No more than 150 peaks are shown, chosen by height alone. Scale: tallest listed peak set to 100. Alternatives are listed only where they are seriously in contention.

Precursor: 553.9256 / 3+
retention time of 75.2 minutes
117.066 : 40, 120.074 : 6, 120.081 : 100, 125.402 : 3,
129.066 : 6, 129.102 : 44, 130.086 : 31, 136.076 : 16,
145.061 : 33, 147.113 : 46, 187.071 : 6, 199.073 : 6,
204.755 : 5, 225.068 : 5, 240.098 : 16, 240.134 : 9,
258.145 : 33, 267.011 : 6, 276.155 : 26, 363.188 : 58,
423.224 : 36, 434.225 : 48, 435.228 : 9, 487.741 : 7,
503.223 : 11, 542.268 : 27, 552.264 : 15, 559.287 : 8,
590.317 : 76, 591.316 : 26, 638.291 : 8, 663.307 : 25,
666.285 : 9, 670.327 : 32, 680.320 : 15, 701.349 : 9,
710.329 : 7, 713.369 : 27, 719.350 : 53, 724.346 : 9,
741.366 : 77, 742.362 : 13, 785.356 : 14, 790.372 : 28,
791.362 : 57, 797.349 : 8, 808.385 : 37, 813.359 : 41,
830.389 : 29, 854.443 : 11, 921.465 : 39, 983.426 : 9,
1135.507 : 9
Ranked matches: {"GSSDRYFQEGVASEK": "99%"}
Modified residues: none
Elemental formula: C70H106N20O27
Calculated monoisotopic mass: 1658.7536 Da
Precursor error: +0.8 ppm
Matched intensity: 58%
Source protein: Inosine-5'-monophosphate dehydrogenase (guaB, P56088)
Residues: 392-406
Organism: Helicobacter pylori
Precursor neutral mass: 1658.755 Da
Order taken from the database: G1-S2, S3-R5, G10-V11
Peak identities: y1 147.113, y2 276.155, y3 363.188, y4 434.225, y6 590.317, y7 719.350, b2 145.061, b5 503.223, b6 666.285, b7 813.359, y1-H2O 129.102, y1-NH3 130.086, y2-H2O 258.145, y7-H2O 701.349, y8-NH3 830.389, a2 117.066, a6 638.291, a7 785.356, int EG 187.071, Imm-F 120.081, Imm-Y 136.076, y4+i 435.228, y6+i 591.316

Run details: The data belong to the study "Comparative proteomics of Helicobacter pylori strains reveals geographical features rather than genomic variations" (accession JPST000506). Recorded for this sample: organism: Helicobacter pylori. Enzyme used for proteolysis: trypsin.